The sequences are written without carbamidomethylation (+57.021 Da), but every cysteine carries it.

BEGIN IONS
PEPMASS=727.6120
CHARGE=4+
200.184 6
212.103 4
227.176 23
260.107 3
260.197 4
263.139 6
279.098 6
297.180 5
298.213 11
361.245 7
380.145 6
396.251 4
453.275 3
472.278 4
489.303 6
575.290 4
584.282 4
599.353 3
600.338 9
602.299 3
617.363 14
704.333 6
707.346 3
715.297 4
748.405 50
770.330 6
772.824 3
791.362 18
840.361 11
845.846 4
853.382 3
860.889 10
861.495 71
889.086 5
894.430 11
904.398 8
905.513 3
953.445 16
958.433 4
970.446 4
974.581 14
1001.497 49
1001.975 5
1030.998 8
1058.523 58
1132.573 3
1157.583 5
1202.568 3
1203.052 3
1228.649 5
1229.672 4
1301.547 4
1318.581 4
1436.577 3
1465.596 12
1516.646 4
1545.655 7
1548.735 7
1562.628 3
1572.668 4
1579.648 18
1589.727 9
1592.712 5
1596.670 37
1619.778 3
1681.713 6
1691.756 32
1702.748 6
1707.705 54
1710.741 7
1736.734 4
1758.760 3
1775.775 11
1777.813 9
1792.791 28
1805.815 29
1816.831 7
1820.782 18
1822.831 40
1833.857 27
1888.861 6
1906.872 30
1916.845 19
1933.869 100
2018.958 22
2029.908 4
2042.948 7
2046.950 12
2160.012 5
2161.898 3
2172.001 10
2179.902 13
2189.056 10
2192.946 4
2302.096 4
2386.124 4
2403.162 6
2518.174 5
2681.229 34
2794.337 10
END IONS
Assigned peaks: 260.197 y2+, 361.245 y3+, 489.303 y4+, 617.363 y5+, 748.405 y6+, 861.495 y7+, 974.581 y8+, 1589.727 y13+, 860.889 y14++, 1833.857 y15+, 1030.998 y17++, 2189.056 y18+, 2302.096 y19+, 2403.162 y20+, 2518.174 y21+, 2681.229 y22+, 2794.337 y23+, 227.176 b2+, 1691.756 b14+, 1805.815 b15+, 1933.869 b16+, 2046.950 b17+, 2160.012 b18+, 472.278 y4-NH3+, 599.353 y5-H2O+, 600.338 y5-NH3+, 1702.748 y14-H2O+, 1816.831 y15-NH3+, 2042.948 y17-H2O+, 2172.001 y18-NH3+, 2386.124 y20-NH3+, 1916.845 b16-NH3+, 2029.908 b17-NH3+, 1777.813 a15+, 2018.958 a17+, 260.107 int MQ, 279.098 int YD, 380.145 int YDT
Rank 1: LLYDTLQNILMGYDNQIIMQQTLK with a calcium ion in place of two protons (+37.947 Da) (unlocalised)
Conf.: 90%
Protein: Biotin carboxylase (SMACR_09567, A0A8S8ZG96)
Residues: 796-819

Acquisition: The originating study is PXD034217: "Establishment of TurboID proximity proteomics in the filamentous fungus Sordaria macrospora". The material is from Sordaria macrospora. Experimental condition: material: mycelium; medium: Sordaria Westergaard's medium with 50 nM biotin and 40 mg/L arginine; time: 4 days growth; treatment: biotin boost 10 µM, 30 min; extract: biotin affinity purification (Strep-Tactin). Protein digestion was performed with trypsin. Analysis was carried out on Q Exactive HF. Peaks come from MaxQuant's processed lists, in which most multiply charged fragments are given as 1+.